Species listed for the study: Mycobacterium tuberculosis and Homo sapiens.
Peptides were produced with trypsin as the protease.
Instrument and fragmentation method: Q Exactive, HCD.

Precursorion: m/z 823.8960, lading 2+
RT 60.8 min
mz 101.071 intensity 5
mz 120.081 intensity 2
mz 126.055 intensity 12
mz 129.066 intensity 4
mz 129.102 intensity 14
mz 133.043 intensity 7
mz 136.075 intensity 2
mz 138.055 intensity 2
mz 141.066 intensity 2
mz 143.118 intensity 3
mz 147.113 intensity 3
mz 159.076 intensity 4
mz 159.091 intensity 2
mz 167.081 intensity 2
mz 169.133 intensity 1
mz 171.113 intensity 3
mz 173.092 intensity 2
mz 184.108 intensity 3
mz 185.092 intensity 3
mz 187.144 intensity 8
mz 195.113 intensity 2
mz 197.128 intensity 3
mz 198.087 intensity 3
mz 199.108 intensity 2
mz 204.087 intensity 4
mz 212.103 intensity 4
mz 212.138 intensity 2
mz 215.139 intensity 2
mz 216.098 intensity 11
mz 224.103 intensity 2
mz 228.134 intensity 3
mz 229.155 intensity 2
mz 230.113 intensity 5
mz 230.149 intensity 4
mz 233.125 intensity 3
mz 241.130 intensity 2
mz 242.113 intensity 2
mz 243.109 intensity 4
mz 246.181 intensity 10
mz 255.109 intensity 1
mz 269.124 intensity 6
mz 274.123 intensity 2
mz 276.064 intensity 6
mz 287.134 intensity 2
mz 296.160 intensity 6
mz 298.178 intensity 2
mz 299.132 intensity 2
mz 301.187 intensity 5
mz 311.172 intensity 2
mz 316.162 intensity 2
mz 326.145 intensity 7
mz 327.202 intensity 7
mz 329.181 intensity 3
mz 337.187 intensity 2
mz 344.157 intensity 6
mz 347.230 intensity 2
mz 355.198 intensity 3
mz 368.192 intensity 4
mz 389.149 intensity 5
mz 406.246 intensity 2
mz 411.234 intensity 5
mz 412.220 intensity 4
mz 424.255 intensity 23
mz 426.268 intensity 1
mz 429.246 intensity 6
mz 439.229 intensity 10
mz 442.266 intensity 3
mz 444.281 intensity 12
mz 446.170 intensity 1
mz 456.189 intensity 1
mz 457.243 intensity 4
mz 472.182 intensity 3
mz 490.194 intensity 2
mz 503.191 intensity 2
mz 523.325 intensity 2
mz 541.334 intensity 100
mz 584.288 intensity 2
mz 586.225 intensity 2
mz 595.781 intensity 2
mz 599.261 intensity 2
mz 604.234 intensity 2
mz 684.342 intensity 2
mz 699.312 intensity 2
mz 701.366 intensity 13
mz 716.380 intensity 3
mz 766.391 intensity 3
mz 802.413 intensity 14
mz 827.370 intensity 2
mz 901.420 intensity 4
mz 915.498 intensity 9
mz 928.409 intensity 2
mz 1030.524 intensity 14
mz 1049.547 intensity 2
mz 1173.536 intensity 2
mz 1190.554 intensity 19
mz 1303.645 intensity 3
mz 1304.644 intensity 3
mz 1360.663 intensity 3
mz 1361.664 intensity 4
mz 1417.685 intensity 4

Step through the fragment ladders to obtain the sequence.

In neutral form, the 2+ precursor at m/z 823.8960 has a mass of 1645.777 Da.

y series read C-terminus first; origin at water plus a proton (19.018):
y2 246.181: +227.163 = a mass that would fit K + V
y3 347.230: +101.049 = T
y4 444.281: +97.051 = P
y5 541.334: +97.053 = P
y6 701.366: +160.032 = C(+57.02)
y7 802.413: +101.047 = T
y8 915.498: +113.085 = L/I
y9 1030.524: +115.026 = D
y10 1190.554: +160.030 = C(+57.02)
y11 1303.645: +113.091 = L/I
y12 1360.663: +57.018 = G
y13 1417.685: +57.022 = G
Last y ion to MH+: 229.10 = a mass that would fit Q + T

b series, N-terminal end first, starting from the mass of a proton (1.007):
b ion 129.066: +128.059 = a mass that would fit Q, or A + G
b ion 230.113: +101.047 = T
b ion 287.134: +57.021 = G
b ion 344.157: +57.023 = G
b ion 457.243: +113.086 = L/I

These singly charged ions give only part of the sequence: <128.059>TGGLC(+57.02)DLTC(+57.02)PPT<227.163>. L = Leu or Ile.

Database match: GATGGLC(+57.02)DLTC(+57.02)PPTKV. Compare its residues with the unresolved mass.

The gap of 128.059 is GA, calculated 128.059.
The gap of 227.163 is KV, calculated 227.163.
The whole peptide comes to 1645.780 Da, against 1645.777 measured.

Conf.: confident
Ions assigned: a2 at 101.071 | b2 at 129.066 | C(cam) immonium at 133.043 | internal TG-H2O at 141.066 | internal GL-CO at 143.118 | internal TG at 159.076 | internal GL at 171.113 | internal AT at 173.092 | internal LT-CO at 187.144 | internal PP at 195.113 | internal LT-H2O at 197.128 | internal TGG-H2O at 198.087 | internal PT at 199.108 | b3-H2O at 212.103 | internal TK-H2O at 212.138 | internal LT at 215.139 | internal TGG at 216.098 | internal GGL at 228.134 | y2-NH3 at 229.155 | b3 at 230.113 | internal TK at 230.149 | y2 at 246.181 | b4-H2O at 269.124 | internal LC(+57.02) at 274.123 | internal C(+57.02)D at 276.064 | b4 at 287.134 | internal PPT at 296.160 | a5 at 316.162 | b5-H2O at 326.145 | internal PTK at 327.202 | internal TGGL at 329.181 | b5 at 344.157 | y3 at 347.230 | internal LC(+57.02)D at 389.149 | internal PPTK at 424.255 | y4-H2O at 426.268 | a6 at 429.246 | b6-H2O at 439.229 | y4 at 444.281 | internal GLC(+57.02)D at 446.170 | internal TC(+57.02)PP at 456.189 | b6 at 457.243 | internal C(+57.02)DLT at 490.194 | y5-H2O at 523.325 | y5 at 541.334 | y10 2+ at 595.781 | b7-H2O at 599.261 | y6-NH3 at 684.342 | y6 at 701.366 | y7 at 802.413 | b9-H2O at 827.370 | y8 at 915.498 | y9 at 1030.524 | y10-NH3 at 1173.536 | y10 at 1190.554 | y11 at 1303.645 | y11 isotope at 1304.644 | y12 at 1360.663 | y12 isotope at 1361.664 | y13 at 1417.685